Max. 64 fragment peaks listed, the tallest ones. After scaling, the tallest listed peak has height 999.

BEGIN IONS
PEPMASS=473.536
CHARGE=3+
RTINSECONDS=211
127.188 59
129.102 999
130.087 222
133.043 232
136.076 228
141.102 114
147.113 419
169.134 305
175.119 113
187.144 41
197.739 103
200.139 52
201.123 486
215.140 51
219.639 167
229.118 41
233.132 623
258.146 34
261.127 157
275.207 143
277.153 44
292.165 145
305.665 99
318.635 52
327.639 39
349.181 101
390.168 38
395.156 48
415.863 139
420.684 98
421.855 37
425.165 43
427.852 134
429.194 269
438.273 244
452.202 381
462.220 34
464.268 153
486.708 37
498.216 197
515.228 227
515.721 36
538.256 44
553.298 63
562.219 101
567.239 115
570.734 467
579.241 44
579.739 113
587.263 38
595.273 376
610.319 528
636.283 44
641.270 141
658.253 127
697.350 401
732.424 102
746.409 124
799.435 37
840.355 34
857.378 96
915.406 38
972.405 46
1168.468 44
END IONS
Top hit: M[+15.9949]IEGDC[+57.0215]SGDYKK
Probability correct: 0.99
Mods: oxidation on M1 and carbamidomethylation on C6 | Calculated monoisotopic mass: 1417.5854 Da | Intensity explained: 67% | Cleavages seen: 11 of 11 | Source protein: Annexin (ANXA7, A0A2B4SSD9) | Neutral mass: 1417.586 Da | Order taken from the database: none
Interpreted peaks:
y1-H2O	129.102
y1-NH3	130.087
imm C(cam)	133.043
imm Y	136.076
y1	147.113
y3^2+	219.639
a2	233.132
b2	261.127
y2	275.207
y4^2+	277.153
YK internal	292.165
y5^2+	305.665
y6^2+	349.181
b3	390.168
y7-NH3^2+	420.684
y7^2+	429.194
y3	438.273
parent-CH4SO^3+	452.202
y8^2+	486.708
b5-CH4SO	498.216
y4	553.298
b5	562.219
y10-H2O^2+	570.734
y10^2+	579.739
y5	610.319
y11^2+	636.283
b6-CH4SO	658.253
y6	697.350
y7-NH3	840.355
y7	857.378
y8	972.405

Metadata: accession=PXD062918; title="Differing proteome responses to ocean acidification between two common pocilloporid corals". The analysed material came from Stylophora pistillata. Recorded for this sample: material: whole body tissue; treatment: seawater pCO2 ~480 ppm (control); time: 62 days; medium: seawater at 28 C; method: Q Exactive HF, label-free. Digestion protease: trypsin. Fragmented using HCD.